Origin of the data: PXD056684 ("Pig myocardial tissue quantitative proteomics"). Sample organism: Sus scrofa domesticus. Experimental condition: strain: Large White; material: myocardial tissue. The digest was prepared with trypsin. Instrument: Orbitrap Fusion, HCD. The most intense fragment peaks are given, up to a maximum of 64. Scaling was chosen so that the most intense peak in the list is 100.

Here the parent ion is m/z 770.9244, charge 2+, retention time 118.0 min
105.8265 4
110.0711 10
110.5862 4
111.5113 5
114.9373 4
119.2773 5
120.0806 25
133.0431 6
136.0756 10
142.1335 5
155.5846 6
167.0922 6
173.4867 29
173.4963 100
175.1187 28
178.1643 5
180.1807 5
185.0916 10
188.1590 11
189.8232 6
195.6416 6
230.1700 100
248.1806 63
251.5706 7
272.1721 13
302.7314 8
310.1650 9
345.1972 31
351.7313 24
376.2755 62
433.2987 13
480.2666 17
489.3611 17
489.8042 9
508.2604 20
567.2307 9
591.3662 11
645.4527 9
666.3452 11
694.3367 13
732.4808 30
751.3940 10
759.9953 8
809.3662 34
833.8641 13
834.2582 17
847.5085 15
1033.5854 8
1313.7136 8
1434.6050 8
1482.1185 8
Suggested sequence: [TMT6plex]-DYWN[Deamidated]SGVIK[TMT6plex]
Posterior probability: 99%
Matched intensity: 42%
Bonds covered: 7 of 8
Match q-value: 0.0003
Order not fixed by the main ion series: G6-V7
Fragment annotation:
- 136.0756: Imm-Y
- 230.1700: intact tag
- 345.1972: b(1)
- 376.2755: y(1)
- 480.2666: a(2)
- 489.3611: y(2)
- 508.2604: b(2)
- 645.4527: y(4)
- 666.3452: a(3)
- 694.3367: b(3)
- 732.4808: y(5)
- 809.3662: b(4)
- 847.5085: y(6)
- 1033.5854: y(7)